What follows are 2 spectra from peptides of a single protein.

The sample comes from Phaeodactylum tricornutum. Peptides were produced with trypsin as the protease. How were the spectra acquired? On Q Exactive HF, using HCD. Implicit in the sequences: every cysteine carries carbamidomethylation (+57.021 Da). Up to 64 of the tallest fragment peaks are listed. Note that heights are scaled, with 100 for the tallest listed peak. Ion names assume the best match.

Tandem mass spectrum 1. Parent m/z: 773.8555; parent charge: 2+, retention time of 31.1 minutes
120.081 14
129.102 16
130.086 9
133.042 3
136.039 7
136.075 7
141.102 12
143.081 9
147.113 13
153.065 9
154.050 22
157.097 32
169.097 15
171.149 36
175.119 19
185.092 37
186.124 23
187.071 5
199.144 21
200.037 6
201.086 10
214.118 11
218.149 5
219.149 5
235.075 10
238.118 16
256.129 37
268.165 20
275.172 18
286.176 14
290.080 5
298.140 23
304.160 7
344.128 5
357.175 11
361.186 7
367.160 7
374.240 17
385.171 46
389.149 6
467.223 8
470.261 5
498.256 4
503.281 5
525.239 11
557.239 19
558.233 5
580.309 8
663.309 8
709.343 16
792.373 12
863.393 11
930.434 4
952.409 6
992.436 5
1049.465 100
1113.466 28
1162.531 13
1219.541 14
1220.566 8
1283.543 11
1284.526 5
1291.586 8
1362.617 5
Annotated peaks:
y1+: 147.113
y2+: 218.149
y3+: 275.172
y4+: 374.240
y5+: 503.281
y6+: 663.309
y8+: 863.393
y9+: 992.436
y10+: 1049.465
y11+: 1162.531
y12+: 1291.586
y13+: 1362.617
b2+: 185.092
b3+: 256.129
b4+: 385.171
b5+: 498.256
y1-H2O+: 129.102
y1-NH3+: 130.086
b3-H2O+: 238.118
b4-H2O+: 367.160
a2+: 157.097
a4+: 357.175
a5+: 470.261
internal PA-CO: 141.102
internal PA: 169.097
internal GE: 187.071
internal AE: 201.086
internal EC: 290.080
internal PAE: 298.140
internal CEV: 389.149
immonium C(cam): 133.042
Top hit: SPAEIGEAECEVGAK 99%
Further peaks fit a co-eluting peptide: VVSM[Oxidation]PCM[Oxidation]ELYER, charge 2, m/z 773.34; its peaks: y1+ 175.119, b2+ 199.144, b3+ 286.176, y2+ 304.160, y3+ 467.223, y4+ 580.309, y8+ 1113.466

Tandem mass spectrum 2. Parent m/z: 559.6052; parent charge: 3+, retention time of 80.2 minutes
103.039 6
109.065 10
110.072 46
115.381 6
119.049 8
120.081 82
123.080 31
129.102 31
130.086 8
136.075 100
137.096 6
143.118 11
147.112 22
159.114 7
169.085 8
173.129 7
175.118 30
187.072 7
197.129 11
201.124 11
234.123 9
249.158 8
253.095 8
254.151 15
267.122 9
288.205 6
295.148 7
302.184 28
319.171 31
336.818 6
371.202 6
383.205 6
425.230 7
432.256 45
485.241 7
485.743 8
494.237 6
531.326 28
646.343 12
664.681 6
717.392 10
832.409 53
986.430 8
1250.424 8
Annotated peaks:
y1+: 175.118
y3+: 319.171
y4+: 432.256
y5+: 531.326
y6+: 646.343
y7+: 717.392
y8+: 832.409
y9++: 485.241
b2+: 187.072
internal LS-CO: 173.129
internal LS: 201.124
immonium H: 110.072
immonium F: 120.081
y9++ M+1: 485.743
Top hit: EGINFFHDADVLSGR 99%

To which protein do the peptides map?
DUF6824 domain-containing protein (PTTT1_LOCUS44159, A0A8J9SGQ0).

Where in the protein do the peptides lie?
SPAEIGEAECEVGAK (84-98), EGINFFHDADVLSGR (128-142).

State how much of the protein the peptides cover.
30/320 residues (9%).